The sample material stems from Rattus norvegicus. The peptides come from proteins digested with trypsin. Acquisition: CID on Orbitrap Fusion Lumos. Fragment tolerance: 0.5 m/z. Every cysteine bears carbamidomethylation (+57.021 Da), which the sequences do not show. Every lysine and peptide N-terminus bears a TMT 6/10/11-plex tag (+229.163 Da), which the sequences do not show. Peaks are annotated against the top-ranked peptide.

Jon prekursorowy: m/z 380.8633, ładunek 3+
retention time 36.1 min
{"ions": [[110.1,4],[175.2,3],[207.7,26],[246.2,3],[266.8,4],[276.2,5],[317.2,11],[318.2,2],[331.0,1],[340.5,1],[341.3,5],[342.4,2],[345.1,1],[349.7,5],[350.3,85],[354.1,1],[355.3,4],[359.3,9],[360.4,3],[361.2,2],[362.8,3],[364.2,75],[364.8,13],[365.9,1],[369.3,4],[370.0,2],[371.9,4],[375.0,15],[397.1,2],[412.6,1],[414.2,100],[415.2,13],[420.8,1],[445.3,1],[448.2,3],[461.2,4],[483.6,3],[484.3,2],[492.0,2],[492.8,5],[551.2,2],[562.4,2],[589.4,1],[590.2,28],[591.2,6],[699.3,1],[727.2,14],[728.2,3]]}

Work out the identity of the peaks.
y1 +R at 175.2, y2 +A at 246.2, y3 +A at 317.2, y4 +P at 414.2, y4++ at 207.7, y5 +H at 551.2, y5++ at 276.2, b2 +AC at 461.2, b3 +E at 590.2, b4 +H at 727.2, b4++ at 364.2, b6++ +PA at 448.2, precursor-H2O+++ at 375.0, imm H at 110.1, y4 13C at 415.2, b3 13C at 591.2, b4 13C at 728.2

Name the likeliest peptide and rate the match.
  ACEHPAAR (0.99)